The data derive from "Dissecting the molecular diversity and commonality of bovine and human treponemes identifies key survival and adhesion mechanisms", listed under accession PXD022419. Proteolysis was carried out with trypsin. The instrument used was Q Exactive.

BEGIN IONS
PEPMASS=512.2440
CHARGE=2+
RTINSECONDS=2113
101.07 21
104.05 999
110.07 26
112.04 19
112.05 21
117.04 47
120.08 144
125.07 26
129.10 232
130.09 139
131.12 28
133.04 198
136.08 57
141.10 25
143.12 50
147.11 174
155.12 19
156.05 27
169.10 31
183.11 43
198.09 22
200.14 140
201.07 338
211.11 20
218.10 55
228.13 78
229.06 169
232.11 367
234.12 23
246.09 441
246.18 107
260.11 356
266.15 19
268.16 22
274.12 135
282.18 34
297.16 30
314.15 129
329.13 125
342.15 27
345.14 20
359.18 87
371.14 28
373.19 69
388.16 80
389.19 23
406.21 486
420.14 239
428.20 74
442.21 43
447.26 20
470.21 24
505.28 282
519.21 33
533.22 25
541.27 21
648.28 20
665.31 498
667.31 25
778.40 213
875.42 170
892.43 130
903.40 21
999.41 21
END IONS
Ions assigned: {"imm M": 104.05, "y5": 665.31, "y3": 406.21, "b2": 246.09, "internal C(+57.02)V-CO": 232.11, "internal C(+57.02)V": 260.11, "y4": 505.28, "internal C(+57.02)VC(+57.02)": 420.14, "y1-H2O": 129.10, "y6": 778.40, "imm C(cam)": 133.04, "y1": 147.11, "y7-NH3": 875.42, "b2-NH3": 229.06, "internal NI-CO": 200.14, "y1-NH3": 130.09, "internal IC(+57.02)": 274.12, "y7": 892.43, "y2": 246.18, "b3": 359.18, "internal NIC(+57.02)": 388.16, "internal NI": 228.13, "internal IC(+57.02)V": 373.19, "a2": 218.10, "b4": 519.21, "b3-NH3": 342.15, "internal IC(+57.02)VC(+57.02)": 533.22, "y3-NH3": 389.19, "y5-NH3": 648.28}
Match: MNIC(+57.02)VC(+57.02)VK (prob. 0.99)
Formula: C41H74N12O12S3; Monoisotopic mass: 1022.4711 Da; Error: +2.3 ppm; Share of listed intensity explained: 78%; Cleavages seen: 7 of 7; From protein: Electron transfer flavoproteinalpha/beta-subunit (TPE_1252, S5ZMC3); Measured neutral mass: 1022.473 Da